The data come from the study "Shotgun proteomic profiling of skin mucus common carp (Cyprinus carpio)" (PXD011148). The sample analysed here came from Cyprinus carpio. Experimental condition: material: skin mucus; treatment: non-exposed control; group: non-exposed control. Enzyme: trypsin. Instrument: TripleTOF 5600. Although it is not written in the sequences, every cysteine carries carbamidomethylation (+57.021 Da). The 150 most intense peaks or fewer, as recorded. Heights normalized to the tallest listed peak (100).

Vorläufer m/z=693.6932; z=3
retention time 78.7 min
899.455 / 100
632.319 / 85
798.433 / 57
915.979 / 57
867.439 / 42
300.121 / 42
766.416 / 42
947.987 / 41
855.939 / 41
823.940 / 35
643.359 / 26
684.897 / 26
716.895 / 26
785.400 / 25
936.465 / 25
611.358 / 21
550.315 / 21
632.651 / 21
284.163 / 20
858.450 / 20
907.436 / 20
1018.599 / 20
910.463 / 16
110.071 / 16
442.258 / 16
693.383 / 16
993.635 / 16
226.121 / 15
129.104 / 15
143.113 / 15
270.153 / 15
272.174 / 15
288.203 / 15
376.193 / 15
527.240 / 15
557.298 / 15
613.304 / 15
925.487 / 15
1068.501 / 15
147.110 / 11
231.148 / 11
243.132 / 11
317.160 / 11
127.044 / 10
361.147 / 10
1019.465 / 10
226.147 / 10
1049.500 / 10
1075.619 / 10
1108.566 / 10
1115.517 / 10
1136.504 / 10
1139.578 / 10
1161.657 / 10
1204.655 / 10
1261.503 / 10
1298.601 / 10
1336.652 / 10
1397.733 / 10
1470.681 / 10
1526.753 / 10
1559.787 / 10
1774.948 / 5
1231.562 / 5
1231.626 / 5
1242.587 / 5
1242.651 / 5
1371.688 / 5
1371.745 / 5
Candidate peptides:
1) LAPSDYFGEIALLM[Oxidation]NRPR (90%)
Modifications: oxidation on M14; Mass error: -2.0 ppm; Bond coverage: 7 of 17; Measured neutral mass: 2078.058 Da; Stretches of unproven order: L1-A2, G8-R16, P17-R18
Fragment ions: 272.174 y2, 643.359 y11^2+, 716.895 y12^2+, 798.433 y13^2+, 855.939 y14^2+, 899.455 y15^2+, 947.987 y16^2+, 611.358 y11-CH4SO^2+, 684.897 y12-CH4SO^2+, 823.940 y14-CH4SO^2+, 915.979 y16-CH4SO^2+, 300.121 PSD internal